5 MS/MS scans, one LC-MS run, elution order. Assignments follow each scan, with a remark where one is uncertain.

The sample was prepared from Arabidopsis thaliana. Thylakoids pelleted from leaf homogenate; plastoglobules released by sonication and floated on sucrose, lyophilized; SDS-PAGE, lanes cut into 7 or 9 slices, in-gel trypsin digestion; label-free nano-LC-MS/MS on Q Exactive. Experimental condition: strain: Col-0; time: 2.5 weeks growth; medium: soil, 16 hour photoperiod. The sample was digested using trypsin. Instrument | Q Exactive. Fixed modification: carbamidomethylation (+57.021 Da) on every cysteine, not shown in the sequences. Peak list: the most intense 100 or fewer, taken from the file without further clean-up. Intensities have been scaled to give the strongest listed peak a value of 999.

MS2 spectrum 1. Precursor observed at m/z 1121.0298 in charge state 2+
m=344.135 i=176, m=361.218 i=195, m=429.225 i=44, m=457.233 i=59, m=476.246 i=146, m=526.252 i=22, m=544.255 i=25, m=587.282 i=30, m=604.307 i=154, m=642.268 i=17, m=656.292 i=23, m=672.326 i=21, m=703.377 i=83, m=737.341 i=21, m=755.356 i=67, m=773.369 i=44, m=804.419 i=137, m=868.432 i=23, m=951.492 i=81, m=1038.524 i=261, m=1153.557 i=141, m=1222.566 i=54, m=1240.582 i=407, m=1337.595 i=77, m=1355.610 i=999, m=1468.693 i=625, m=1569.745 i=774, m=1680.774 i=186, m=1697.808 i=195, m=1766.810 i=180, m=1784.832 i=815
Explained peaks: 361.218 y3 +SVR; 476.246 y4 +N(+0.98); 604.307 y5 +Q; 703.377 y6 +V; 804.419 y7 +T; 951.492 y8 +F; 1038.524 y9 +S; 1153.557 y10 +D; 1240.582 y11 +S; 1355.610 y12 +D; 1468.693 y13 +I; 1569.745 y14 +T; 1697.808 y15 +Q; 1784.832 y16 +S; 457.233 b4; 544.255 b5 +S; 672.326 b6 +Q; 773.369 b7 +T; 587.282 y5-NH3; 1222.566 y11-H2O; 1337.595 y12-H2O; 1680.774 y15-NH3; 1766.810 y16-H2O; 526.252 b5-H2O; 755.356 b7-H2O; 868.432 b8-H2O
Peptide candidates: {"VDEISQTIDSDSFTVQN(+0.98)SVR": 0.95}
PTMs: deamidation on N17; Theoretical neutral mass: 2240.0445 Da; Order not shown by the fragments: V1-I4, S18-R20

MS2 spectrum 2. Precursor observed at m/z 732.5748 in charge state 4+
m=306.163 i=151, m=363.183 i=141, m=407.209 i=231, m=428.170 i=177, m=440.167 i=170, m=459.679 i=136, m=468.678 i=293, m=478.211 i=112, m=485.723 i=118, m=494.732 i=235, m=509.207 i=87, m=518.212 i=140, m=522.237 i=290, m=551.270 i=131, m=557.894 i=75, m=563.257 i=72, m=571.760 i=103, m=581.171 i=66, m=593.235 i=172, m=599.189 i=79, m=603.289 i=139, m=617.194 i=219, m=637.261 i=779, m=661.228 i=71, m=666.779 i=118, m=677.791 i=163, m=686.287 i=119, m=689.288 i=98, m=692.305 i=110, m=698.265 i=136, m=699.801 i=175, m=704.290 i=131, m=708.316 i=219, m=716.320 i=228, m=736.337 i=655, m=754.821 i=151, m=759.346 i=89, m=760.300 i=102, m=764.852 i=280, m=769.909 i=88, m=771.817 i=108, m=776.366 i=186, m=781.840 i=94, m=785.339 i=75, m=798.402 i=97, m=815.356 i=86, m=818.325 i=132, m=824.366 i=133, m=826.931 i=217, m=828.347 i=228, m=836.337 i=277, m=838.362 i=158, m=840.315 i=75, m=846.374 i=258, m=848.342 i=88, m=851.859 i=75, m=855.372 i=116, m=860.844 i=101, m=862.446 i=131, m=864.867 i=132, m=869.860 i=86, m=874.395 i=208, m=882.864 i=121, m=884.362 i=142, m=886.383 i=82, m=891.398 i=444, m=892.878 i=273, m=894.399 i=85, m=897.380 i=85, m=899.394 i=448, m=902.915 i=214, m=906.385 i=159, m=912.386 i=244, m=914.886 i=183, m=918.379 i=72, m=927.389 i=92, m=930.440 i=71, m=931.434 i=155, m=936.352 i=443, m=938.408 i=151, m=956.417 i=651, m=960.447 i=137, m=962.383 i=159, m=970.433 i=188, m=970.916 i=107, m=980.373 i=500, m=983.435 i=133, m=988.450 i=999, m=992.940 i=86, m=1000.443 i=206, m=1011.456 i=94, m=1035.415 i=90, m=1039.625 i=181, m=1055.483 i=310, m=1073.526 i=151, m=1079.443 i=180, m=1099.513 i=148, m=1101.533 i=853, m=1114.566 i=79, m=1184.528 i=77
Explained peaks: 306.163 y2 +MR; 407.209 y3 +T; 522.237 y4 +D; 637.261 y5 +D; 736.337 y6 +V; 899.394 y7 +Y; 1000.443 y8 +T; 1099.513 y9 +V; 970.916 y17²⁺; 1184.528 y21²⁺; 906.385 y24³⁺ +DSF; 1101.533 b10; 551.270 b10²⁺; 764.852 b15²⁺; 914.886 b17²⁺ +FE(+23.96); 962.383 y17-NH3²⁺; 603.289 internal PDSFR
Peptide candidates: {"LPDSFRPSSNPGTGDFEVTYVDDTMR + an aluminium ion in place of three protons (+23.958 Da) (site open)": 0.90}

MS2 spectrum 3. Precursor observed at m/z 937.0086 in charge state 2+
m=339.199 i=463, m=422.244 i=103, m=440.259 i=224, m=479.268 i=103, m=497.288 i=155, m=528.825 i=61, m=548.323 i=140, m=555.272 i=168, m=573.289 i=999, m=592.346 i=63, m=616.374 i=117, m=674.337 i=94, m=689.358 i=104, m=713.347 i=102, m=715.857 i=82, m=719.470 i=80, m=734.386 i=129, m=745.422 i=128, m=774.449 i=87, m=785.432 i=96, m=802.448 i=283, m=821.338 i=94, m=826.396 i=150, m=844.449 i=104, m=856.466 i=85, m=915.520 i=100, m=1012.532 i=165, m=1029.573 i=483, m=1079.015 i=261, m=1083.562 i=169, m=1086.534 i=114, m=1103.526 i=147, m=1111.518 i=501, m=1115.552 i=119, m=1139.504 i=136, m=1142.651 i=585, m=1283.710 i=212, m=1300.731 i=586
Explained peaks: 573.289 y5; 674.337 y6 +T; 844.449 y8 +IG; 616.374 b5; 745.422 b6 +E; 1029.573 b9 +QGV; 1142.651 b10 +I; 1300.731 b12 +GT; 555.272 y5-H2O; 713.347 y7-H2O; 856.466 b7-NH3; 1012.532 b9-NH3; 1283.710 b12-NH3
Peptide candidates: {"VQIKFEQGVIGTPQLTD": 0.90}
PTMs: none; Theoretical neutral mass: 1871.9993 Da; Cleavage: one end was not made by the enzyme; Order not shown by the fragments: V1-F5, Q7-V9, P13-D17

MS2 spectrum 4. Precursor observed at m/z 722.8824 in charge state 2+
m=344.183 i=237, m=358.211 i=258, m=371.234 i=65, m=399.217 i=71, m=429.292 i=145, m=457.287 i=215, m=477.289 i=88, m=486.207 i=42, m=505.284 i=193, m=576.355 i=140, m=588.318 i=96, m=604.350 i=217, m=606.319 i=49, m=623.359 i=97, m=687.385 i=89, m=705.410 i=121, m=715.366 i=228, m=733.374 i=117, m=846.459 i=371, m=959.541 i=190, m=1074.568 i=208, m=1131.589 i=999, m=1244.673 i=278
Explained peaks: 733.374 y6; 846.459 y7 +I; 959.541 y8 +L; 1074.568 y9 +D; 1131.589 y10 +G; 1244.673 y11 +I; 715.366 y6-H2O
Peptide candidates: {"AEIGDLITQLES(+27.99)K": 0.55, "AEIGDLIT(+27.99)QLESK": 0.30}
The fragments leave the site open.

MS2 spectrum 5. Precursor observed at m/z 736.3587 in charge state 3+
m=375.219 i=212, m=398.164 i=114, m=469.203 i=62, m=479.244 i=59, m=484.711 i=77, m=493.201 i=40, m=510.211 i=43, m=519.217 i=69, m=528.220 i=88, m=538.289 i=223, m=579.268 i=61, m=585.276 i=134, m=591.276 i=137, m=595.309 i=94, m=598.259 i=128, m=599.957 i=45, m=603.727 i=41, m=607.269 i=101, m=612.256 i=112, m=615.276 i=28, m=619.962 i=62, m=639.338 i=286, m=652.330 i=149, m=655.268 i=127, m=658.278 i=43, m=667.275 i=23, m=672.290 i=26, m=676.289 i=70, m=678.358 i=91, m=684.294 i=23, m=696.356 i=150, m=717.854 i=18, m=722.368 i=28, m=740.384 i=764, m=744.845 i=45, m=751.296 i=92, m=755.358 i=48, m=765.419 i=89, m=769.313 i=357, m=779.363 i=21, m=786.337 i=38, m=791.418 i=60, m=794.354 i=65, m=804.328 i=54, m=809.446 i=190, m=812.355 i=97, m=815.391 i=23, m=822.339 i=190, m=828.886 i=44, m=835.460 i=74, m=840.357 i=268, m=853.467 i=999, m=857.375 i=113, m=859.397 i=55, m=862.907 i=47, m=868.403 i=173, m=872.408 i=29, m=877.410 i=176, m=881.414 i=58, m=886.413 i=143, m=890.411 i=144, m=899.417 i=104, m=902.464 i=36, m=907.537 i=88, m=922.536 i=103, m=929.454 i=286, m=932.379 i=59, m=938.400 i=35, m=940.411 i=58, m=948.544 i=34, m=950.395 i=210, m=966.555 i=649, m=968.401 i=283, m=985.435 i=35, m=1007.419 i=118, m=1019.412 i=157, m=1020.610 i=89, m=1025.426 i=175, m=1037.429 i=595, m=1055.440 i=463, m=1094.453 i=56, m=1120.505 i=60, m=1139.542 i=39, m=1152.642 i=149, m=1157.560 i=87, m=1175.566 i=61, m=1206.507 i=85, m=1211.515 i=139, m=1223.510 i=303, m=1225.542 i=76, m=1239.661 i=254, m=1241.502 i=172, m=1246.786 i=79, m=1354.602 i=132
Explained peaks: 375.219 y3 +LDK; 538.289 y4 +Y; 639.338 y5 +T; 740.384 y6 +T; 853.467 y7 +L; 966.555 y8 +L; 1152.642 y9 +W; 1239.661 y10 +S; 655.268 b6; 769.313 b7 +N; 840.357 b8 +A; 968.401 b9 +Q; 1055.440 b10 +S; 1241.502 b11 +W; 1354.602 b12 +L; 722.368 y6-H2O; 835.460 y7-H2O; 948.544 y8-H2O; 751.296 b7-H2O; 822.339 b8-H2O; 950.395 b9-H2O; 1037.429 b10-H2O; 1223.510 b11-H2O; 812.355 a8; 940.411 a9
Peptide candidates: {"FSLPADNAQSWLLTTYLDK plus an aluminium ion in place of three protons (+23.958 Da), site not determined": 0.90}